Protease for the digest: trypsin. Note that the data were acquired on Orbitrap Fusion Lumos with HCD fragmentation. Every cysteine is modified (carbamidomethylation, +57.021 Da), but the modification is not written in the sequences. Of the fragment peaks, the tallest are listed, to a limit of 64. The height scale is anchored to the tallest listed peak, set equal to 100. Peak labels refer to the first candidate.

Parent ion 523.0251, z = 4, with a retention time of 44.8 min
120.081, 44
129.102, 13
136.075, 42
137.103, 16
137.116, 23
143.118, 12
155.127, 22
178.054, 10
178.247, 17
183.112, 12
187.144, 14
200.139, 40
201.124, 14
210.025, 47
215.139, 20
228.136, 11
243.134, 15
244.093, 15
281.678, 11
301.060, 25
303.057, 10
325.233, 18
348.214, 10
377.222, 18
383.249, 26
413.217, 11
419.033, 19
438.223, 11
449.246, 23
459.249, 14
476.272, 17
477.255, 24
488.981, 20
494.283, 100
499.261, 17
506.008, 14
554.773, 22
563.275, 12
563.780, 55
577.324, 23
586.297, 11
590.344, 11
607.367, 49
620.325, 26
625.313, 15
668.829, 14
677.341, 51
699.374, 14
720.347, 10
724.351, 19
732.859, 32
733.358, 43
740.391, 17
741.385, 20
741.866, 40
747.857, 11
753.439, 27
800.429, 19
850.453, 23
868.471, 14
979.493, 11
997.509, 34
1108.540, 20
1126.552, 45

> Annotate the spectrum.
155.127  y_1
325.233  y_3
753.439  y_6
377.222  y_6++
868.471  y_7
997.509  y_8
499.261  y_8++
1126.552  y_9
563.780  y_9++
620.325  y_10++
677.341  y_11++
741.866  y_12++
494.283  b_5
607.367  b_6
850.453  b_8
668.829  b_12++
137.116  y_1-H2O
979.493  y_8-H2O
1108.540  y_9-H2O
554.773  y_9-H2O++
732.859  y_12-H2O++
348.214  b_4-H2O
476.272  b_5-H2O
477.255  b_5-NH3
590.344  b_6-NH3
733.358  b_13-H2O++
200.139  NI-CO internal
215.139  IE-CO internal
228.136  NI internal
243.134  IE internal
244.093  EN internal
120.081  imm. F

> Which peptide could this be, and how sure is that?
- K[+8.0142]AGTQIENIEEDFR[+10.0083]DGLK[+8.0142] (prob. 99%)